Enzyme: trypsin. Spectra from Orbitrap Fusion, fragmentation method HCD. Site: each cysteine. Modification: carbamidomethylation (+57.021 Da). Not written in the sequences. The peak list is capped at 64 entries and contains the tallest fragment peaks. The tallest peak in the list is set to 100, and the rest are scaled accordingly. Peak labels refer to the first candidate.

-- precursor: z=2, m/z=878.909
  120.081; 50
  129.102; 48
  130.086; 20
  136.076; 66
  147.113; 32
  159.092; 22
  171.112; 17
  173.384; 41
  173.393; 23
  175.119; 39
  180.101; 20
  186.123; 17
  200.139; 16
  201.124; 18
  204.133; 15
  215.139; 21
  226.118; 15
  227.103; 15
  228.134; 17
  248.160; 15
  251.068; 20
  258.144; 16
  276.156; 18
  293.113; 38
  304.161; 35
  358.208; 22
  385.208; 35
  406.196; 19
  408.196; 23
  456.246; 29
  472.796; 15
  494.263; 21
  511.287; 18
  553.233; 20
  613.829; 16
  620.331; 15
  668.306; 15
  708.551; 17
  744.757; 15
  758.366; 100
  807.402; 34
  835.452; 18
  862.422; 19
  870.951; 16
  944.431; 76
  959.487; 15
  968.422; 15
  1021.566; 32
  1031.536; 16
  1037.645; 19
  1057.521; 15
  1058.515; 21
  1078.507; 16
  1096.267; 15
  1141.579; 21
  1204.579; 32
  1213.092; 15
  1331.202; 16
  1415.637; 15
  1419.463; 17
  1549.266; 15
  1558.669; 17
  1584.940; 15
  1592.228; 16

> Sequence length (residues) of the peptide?
14 residues.

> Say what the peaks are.
120.081	Imm-F
136.076	Imm-Y
175.119	y1
293.113	b2
304.161	y2
406.196	b3
408.196	LM(+15.99)F internal
553.233	b4
758.366	y6
944.431	y8
1057.521	y9
1204.579	y10

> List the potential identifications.
YELM(+15.99)FIADPELDER (confidence 0.99)

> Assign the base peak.
The peak at m/z 758.366 is the ion y6, which here means the last 6 residues (PELDER), charge 1+.